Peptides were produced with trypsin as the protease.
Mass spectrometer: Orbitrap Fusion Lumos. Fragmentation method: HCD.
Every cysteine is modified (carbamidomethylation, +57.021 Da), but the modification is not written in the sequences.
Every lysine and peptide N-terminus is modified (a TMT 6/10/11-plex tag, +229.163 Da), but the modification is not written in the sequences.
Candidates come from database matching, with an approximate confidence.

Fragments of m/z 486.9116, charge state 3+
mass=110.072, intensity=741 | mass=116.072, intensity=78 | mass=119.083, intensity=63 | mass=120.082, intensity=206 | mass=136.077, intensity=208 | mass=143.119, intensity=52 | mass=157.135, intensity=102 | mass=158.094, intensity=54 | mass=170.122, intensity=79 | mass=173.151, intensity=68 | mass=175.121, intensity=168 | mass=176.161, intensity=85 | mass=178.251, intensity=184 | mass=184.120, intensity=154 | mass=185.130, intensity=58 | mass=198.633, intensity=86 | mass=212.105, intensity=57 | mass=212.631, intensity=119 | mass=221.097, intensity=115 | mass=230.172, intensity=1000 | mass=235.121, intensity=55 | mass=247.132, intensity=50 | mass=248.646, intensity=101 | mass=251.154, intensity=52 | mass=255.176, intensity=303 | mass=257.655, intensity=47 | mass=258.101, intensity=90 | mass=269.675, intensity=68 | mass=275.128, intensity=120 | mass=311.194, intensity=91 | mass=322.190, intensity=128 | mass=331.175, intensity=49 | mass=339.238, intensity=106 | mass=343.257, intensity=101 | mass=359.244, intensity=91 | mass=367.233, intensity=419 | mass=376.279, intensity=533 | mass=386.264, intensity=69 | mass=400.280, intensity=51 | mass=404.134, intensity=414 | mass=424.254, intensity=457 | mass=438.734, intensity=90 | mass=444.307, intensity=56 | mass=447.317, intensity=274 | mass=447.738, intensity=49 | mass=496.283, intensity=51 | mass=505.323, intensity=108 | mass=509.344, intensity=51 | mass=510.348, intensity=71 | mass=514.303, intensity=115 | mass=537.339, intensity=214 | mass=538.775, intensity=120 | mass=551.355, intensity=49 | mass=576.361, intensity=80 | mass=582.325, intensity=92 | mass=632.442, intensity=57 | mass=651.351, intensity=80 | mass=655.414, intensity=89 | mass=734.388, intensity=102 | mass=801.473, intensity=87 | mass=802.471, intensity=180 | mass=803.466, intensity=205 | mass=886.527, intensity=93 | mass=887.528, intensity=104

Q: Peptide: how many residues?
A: It contains 9 residues.

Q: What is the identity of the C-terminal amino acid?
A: Arginine, i.e. R.

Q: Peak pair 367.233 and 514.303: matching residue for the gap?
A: The spacing of 147.070 matches phenylalanine (F), whose residue mass is 147.068.

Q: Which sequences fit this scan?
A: HFM(ox)M(ox)YEALR
Reliability: 98%
Could also be: none close

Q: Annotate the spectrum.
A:
mz,ion
230.17,intact tag
110.07,immonium H
367.23,b1
136.08,immonium Y
120.08,immonium F
175.12,y1
184.12,b1^2
514.30,b2
339.24,a1
734.39,y6-CH4SO
359.24,y3
651.35,y5
158.09,y1-NH3
331.18,b3^2
257.66,b2^2